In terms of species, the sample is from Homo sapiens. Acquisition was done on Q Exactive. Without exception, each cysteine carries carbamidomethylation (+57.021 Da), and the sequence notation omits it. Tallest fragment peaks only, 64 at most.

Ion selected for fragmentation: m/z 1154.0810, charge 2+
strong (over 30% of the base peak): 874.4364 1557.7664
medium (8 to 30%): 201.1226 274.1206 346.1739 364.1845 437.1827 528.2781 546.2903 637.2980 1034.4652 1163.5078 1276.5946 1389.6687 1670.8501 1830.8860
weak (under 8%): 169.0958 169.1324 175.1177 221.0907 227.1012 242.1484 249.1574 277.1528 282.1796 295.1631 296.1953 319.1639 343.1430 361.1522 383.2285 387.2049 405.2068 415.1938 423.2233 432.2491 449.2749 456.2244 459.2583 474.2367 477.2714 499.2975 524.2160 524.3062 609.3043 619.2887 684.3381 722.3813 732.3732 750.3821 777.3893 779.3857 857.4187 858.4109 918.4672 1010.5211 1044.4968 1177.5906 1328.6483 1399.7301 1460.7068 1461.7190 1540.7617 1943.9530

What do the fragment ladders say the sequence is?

Neutral mass 2306.147 Da (precursor m/z 1154.0810, 2+).

y series, C-terminal end first, starting from the mass of water plus a proton (19.018):
y1 175.1177: +156.0999 = R
y3 405.2068: +230.0891 = a gap that may be E + T, or M + V (this step gives no order)
y? 777.3893: +372.1825 = a gap, not read here
y? 874.4364: +97.0471 = P
y? 1034.4652: +160.0288 = C(+57.02)
y? 1163.5078: +129.0426 = E
y? 1276.5946: +113.0868 = L/I
y? 1389.6687: +113.0741 = L/I
y? 1460.7068: +71.0381 = A
y? 1557.7664: +97.0596 = P
y? 1670.8501: +113.0837 = L/I
y? 1830.8860: +160.0359 = C(+57.02)
y? 1943.9530: +113.0670 = L/I
From: last y ion; to: whole peptide (MH+); difference: 363.20 = a gap, not read here

The b series goes from the N-terminus, and its starting value is a proton (1.007):
b2 201.1226: +200.1153 = a gap that may be L/I + S, or T + V (this step gives no order)
b3 364.1845: +163.0619 = Y
b4 477.2714: +113.0869 = L/I
b5 637.2980: +160.0266 = C(+57.02)
b6 750.3821: +113.0841 = L/I
b8 918.4672: +168.0851 = a gap that may be A + P (this step gives no order)

That gives [200.1153 Da]YLCLPALLECP[372.1825 Da][230.0891 Da]R; these steps do not settle the rest. Read L as L or I.

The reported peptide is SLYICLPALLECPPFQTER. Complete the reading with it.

SL accounts for the 200.1153 gap (calc. 200.116).
PFQ accounts for the 372.1825 gap (calc. 372.180).
TE accounts for the 230.0891 gap (calc. 230.090).
The peptide's calculated mass is 2306.144 Da.

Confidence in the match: 99%
Marked peaks: 175.1177 y1, 405.2068 y3, 777.3893 y6, 874.4364 y7, 1034.4652 y8, 1163.5078 y9, 1276.5946 y10, 1389.6687 y11, 1460.7068 y12, 1557.7664 y13, 779.3857 y13^2+, 1670.8501 y14, 1830.8860 y15, 1943.9530 y16, 201.1226 b2, 364.1845 b3, 477.2714 b4, 637.2980 b5, 750.3821 b6, 918.4672 b8, 857.4187 y7-NH3, 346.1739 b3-H2O, 459.2583 b4-H2O, 619.2887 b5-H2O, 732.3732 b6-H2O, 449.2749 a4, 609.3043 a5, 722.3813 a6, 169.0958 int. PA, 249.1574 int. LY-CO, 274.1206 int. IC, 277.1528 int. LY, 282.1796 int. LPA, 387.2049 int. ICL, 437.1827 int. YIC, 474.2367 int. PFQT, 524.3062 int. PALLE, 684.3381 int. PALLEC, 858.4109 y7-NH3 M+1, 1461.7190 y12 M+1